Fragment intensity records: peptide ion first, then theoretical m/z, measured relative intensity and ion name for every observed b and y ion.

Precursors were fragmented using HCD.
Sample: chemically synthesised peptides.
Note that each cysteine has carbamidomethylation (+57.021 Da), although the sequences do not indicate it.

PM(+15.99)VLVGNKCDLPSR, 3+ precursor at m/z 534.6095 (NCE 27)
175.119 8 y1
180.106 3 y3 2+
245.095 44 b2
262.151 5 y2
344.164 25 b3
359.204 33 y3
374.176 22 y6 2+
438.224 15 y7 2+
457.248 26 b4
472.288 33 y4
495.245 7 y8 2+
508.257 24 b9 2+
523.756 30 y9 2+
556.316 28 b5
565.770 20 b10 2+
573.290 28 y10 2+
587.315 34 y5
629.832 51 y11 2+
679.366 100 y12 2+
727.381 16 b7
747.345 60 y6
752.884 35 y13 2+
855.476 8 b8

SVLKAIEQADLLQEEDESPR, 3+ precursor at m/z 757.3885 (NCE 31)
175.119 11 y1
187.108 26 b2
272.172 34 y2
300.192 8 b3
359.204 36 y3
435.258 16 b8 2+
470.777 4 b9 2+
488.246 38 y4
495.212 4 y8 2+
499.324 21 b5
528.290 34 b10 2+
584.832 3 b11 2+
603.273 34 y5
612.408 32 b6
732.316 63 y6
741.451 20 b7
861.358 99 y7
940.546 8 b9
989.417 100 y8
1055.573 93 b10
1102.501 40 y9
1168.657 39 b11
1281.741 8 b12

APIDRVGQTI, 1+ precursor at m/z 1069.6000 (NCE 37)
169.097 27 b2
397.208 14 b4
553.309 37 b5
673.399 100 y6
709.399 13 b7

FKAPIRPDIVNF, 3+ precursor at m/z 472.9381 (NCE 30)
166.086 96 y1
276.171 58 b2
280.129 17 y2
347.208 31 b3
357.227 3 b6 2+
463.266 87 b8 2+
519.808 100 b9 2+
569.343 22 b10 2+
626.364 10 b11 2+
713.446 3 b6
925.525 8 b8
1038.609 13 b9
1137.678 5 b10

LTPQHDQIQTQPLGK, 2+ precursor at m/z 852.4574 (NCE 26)
204.134 5 y2
215.139 2 b2
414.271 17 y4
577.309 2 b5
632.836 7 y11 2+
643.377 3 y6
645.826 2 b11 2+
696.865 2 y12 2+
745.392 100 y13 2+
771.436 3 y7
795.915 7 y14 2+
820.395 2 b7
884.520 2 y8
933.479 2 b8
1012.579 2 y9
1127.605 6 y10
1264.664 7 y11
1290.644 8 b11
1489.776 3 y13

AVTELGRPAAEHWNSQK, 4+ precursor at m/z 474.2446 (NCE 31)
138.089 1 y2 2+
147.113 18 y1
171.113 39 b2
272.160 3 b3
275.171 4 y2
362.203 10 y3
400.196 21 y6 2+
401.203 2 b4
460.897 9 y12 3+
476.246 20 y4
498.592 30 y13 3+
500.236 1 y8 2+
541.606 18 y14 3+
575.289 97 y15 3+
584.281 7 y10 2+
608.311 4 y16 3+
662.326 40 y5
662.331 40 y11 2+
690.842 39 y12 2+
747.384 100 y13 2+
766.884 3 b14 2+
799.385 13 y6
811.905 31 y14 2+
862.429 10 y15 2+
928.427 2 y7
999.464 2 y8
1167.554 4 y10

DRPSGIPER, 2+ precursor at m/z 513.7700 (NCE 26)
175.119 29 y1
272.135 25 b2
378.206 14 y7 2+
401.214 5 y3
456.257 100 y8 2+
513.242 24 b5
626.326 12 b6
755.405 40 y7
852.421 18 b8

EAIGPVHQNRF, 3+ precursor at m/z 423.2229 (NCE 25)
166.086 18 y1
201.087 4 b2
351.178 11 y5 2+
400.712 3 y6 2+
449.238 19 y7 2+
477.749 100 y8 2+
534.291 21 y9 2+
564.289 6 y4
569.809 2 y10 2+
701.348 10 y5

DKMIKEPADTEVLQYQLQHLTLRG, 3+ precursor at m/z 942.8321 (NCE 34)
232.140 19 y2
244.129 77 b2
345.224 20 y3
348.711 12 y6 2+
375.170 100 b3
446.272 59 y4
488.254 35 b4
559.356 55 y5
629.803 9 b11 2+
696.415 61 y6
745.391 18 b6
824.474 49 y7
937.558 42 y8

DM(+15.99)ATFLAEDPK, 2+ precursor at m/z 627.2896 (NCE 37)
147.113 9 y1
244.166 100 y2
263.070 39 b2
334.107 9 b3
359.193 6 y3
435.154 2 b4
488.235 4 y4
559.272 10 y5
582.223 1 b5
672.356 8 y6
695.307 1 b6
766.344 1 b7
819.425 6 y7
920.472 5 y8
991.509 5 y9

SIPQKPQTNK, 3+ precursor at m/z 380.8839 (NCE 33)
147.113 15 y1
201.123 17 b2
261.156 11 y2
294.161 3 y5 2+
358.208 5 y6 2+
362.203 27 y3
422.238 3 y7 2+
470.764 30 y8 2+
490.262 6 y4
587.315 100 y5
715.410 44 y6
843.468 13 y7